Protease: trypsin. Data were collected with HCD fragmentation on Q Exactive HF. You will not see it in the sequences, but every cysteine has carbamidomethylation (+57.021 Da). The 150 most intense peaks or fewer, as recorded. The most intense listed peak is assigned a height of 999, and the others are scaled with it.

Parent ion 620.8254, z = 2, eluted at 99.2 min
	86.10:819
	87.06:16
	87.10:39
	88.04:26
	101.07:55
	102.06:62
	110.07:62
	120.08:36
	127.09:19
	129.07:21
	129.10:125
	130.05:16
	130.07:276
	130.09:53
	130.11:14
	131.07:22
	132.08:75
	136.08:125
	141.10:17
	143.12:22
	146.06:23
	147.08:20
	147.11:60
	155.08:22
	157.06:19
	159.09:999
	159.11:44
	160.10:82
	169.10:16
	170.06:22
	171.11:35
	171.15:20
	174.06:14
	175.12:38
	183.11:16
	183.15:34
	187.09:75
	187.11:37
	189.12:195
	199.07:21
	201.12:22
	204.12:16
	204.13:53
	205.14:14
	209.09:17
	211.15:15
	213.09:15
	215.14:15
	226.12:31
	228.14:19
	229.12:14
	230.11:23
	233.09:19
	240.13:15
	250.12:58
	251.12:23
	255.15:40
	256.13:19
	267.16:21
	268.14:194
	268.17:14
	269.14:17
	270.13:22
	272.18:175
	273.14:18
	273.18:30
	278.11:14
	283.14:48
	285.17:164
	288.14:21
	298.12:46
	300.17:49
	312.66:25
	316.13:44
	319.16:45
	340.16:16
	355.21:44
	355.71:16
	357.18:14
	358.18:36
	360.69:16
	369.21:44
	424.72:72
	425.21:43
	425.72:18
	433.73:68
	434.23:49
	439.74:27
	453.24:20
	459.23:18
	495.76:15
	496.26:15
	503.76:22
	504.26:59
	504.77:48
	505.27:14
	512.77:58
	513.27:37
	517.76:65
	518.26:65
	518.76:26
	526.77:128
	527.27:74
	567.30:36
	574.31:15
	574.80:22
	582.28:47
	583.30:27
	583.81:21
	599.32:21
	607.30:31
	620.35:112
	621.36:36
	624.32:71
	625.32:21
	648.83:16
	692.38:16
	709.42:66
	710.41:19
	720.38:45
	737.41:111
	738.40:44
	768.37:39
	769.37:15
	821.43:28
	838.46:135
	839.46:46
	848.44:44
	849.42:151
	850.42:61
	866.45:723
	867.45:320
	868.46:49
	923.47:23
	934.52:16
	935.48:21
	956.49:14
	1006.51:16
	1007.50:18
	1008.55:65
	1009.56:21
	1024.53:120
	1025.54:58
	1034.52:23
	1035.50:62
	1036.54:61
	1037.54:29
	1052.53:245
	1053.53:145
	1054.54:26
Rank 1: QRPGQGLEWIG [secure, 99%]
Monoisotopic mass: 1239.6360 Da | Matched intensity: 68% | Bonds covered: 6 of 10 | Measured neutral mass: 1239.636 Da | Specificity: one end was not made by the enzyme
Explained peaks: 86.10 imm L/I | 87.10 imm L/I isotope | 101.07 a(1)+ | 102.06 imm E | 127.09 int. PG-CO | 155.08 int. PG | 159.09 imm W | 160.10 imm W isotope | 171.11 y(2)-H2O+ | 189.12 y(2)+ | 267.16 b(2)-H2O+ | 268.14 b(2)-NH3+ | 269.14 b(2)-NH3+ isotope | 272.18 int. WI-CO | 273.18 int. WI-CO isotope | 283.14 int. PGQ | 285.17 b(2)+ | 288.14 int. EW-CO | 298.12 int. EW-H2O | 300.17 int. WI | 312.66 b(6)++ | 316.13 int. EW | 340.16 int. PGQG | 360.69 b(7)-NH3++ | 369.21 b(7)++ | 424.72 b(8)-H2O++ | 425.21 b(8)-NH3++ | 433.73 b(8)++ | 434.23 b(8)++ isotope | 453.24 int. PGQGL | 517.76 b(9)-H2O++ | 518.26 b(9)-NH3++ | 518.76 b(9)-NH3++ isotope | 526.77 b(9)++ | 527.27 b(9)++ isotope | 567.30 b(5)+ | 574.31 b(10)-H2O++ | 599.32 y(5)-H2O+ | 607.30 b(6)-NH3+ | 624.32 b(6)+ | 625.32 b(6)+ isotope | 709.42 a(7)+ | 720.38 b(7)-NH3+ | 737.41 b(7)+ | 838.46 a(8)+ | 839.46 a(8)+ isotope | 848.44 b(8)-H2O+ | 849.42 b(8)-NH3+ | 850.42 b(8)-NH3+ isotope | 866.45 b(8)+ | 867.45 b(8)+ isotope | 868.46 b(8)+ 2nd isotope | 956.49 y(9)+ | 1024.53 a(9)+ | 1025.54 a(9)+ isotope | 1034.52 b(9)-H2O+ | 1035.50 b(9)-NH3+ | 1052.53 b(9)+ | 1053.53 b(9)+ isotope | 1054.54 b(9)+ 2nd isotope